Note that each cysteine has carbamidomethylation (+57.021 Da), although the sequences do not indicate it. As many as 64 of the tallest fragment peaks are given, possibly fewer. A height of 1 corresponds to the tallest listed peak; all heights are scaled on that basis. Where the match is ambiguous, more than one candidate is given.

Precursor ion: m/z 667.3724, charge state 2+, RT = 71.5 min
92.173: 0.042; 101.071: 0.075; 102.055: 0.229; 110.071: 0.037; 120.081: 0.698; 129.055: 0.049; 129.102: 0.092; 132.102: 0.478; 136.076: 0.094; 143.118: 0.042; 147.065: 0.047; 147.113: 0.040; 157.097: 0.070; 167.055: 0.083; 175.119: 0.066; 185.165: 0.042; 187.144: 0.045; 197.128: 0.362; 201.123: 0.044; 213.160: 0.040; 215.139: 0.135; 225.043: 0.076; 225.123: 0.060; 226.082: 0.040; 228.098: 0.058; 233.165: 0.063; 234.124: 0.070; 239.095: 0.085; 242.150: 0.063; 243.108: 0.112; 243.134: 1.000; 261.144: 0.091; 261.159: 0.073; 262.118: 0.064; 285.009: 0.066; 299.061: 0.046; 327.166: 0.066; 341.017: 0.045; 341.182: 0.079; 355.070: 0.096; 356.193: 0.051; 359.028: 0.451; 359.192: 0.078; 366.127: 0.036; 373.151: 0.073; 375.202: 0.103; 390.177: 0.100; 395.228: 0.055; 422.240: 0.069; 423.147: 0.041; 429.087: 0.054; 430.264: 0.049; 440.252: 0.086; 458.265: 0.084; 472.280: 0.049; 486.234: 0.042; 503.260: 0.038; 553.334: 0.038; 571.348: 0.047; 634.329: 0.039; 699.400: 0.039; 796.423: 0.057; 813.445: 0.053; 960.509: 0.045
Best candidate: VGSTLIQNFLEL
Probability: 0.99
Modifications: none | Formula: C61H100N14O19 | Theoretical neutral mass: 1332.7289 Da | Precursor error: +1.0 ppm | Intensity explained: 68% | Protein: Imidazole glycerol phosphate synthase subunit HisH (hisH, B6EJ91) | Location: 193-204 | Species: Aliivibrio salmonicida | Neutral mass: 1332.730 Da
Explained peaks:
132.102,y1
261.144,y2
157.097,b2
458.265,b5
571.348,b6
699.400,b7
813.445,b8
960.509,b9
243.134,y2-H2O
327.166,b4-H2O
440.252,b5-H2O
553.334,b6-H2O
796.423,b8-NH3
129.102,a2
430.264,a5
187.144,internal TL-CO
197.128,internal TL-H2O
215.139,internal TL
233.165,internal FL-CO
234.124,internal NF-CO
242.150,internal IQ
243.108,internal QN
261.159,internal FL
262.118,internal NF
356.193,internal IQN
359.192,internal GSTL
375.202,internal NFL
390.177,internal QNF
503.260,internal IQNF
101.071,Q immonium
102.055,E immonium
120.081,F immonium

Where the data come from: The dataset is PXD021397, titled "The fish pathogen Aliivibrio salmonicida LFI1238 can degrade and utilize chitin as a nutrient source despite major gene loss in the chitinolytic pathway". This sample is of Aliivibrio salmonicida LFI1238 origin. Recorded for this sample: strain: LFI1238; medium: minimal medium with 1% beta-chitin as sole carbon source; time: mid-exponential phase. The digesting enzyme was trypsin. Data were collected with HCD fragmentation on Q Exactive.